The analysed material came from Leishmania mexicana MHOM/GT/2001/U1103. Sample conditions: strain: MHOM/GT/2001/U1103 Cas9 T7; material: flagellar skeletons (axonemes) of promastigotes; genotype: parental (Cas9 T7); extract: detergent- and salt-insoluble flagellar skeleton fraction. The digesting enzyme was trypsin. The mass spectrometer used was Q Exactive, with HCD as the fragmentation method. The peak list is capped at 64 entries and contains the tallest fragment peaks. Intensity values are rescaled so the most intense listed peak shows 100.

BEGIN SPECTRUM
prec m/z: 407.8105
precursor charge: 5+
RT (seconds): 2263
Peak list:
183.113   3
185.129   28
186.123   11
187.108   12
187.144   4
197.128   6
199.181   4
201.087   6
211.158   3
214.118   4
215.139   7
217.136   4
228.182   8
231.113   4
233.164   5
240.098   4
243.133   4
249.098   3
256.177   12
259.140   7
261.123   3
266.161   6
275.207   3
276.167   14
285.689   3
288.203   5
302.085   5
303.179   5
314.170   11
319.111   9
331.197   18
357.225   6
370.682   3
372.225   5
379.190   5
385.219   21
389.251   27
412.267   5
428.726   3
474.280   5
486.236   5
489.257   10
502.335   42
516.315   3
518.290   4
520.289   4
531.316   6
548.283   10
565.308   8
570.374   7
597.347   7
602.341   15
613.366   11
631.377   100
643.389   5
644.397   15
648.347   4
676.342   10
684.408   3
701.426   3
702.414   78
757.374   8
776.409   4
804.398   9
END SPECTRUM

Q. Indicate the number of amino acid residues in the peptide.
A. Residue count: 16.

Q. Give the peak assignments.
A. 275.207 [y2] | 412.267 [y3] | 597.347 [y5] | 757.374 [y6] | 379.190 [y6^2] | 428.726 [y7^2] | 486.236 [y8^2] | 256.177 [b2] | 385.219 [b3] | 548.283 [b4] | 676.342 [b5] | 804.398 [b6] | 370.682 [y6-NH3^2] | 228.182 [a2] | 357.225 [a3] | 520.289 [a4] | 648.347 [a5] | 776.409 [a6]

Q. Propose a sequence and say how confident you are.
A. RVEYQQFLDVC[Carbamidomethyl]GQHKK (99%)
Likely co-fragmented peptide: LAELLTR, 2+, precursor 408.25. Ions: 185.129 [b2] | 276.167 [y2] | 314.170 [b3] | 389.251 [y3] | 502.335 [y4] | 631.377 [y5] | 702.414 [y6]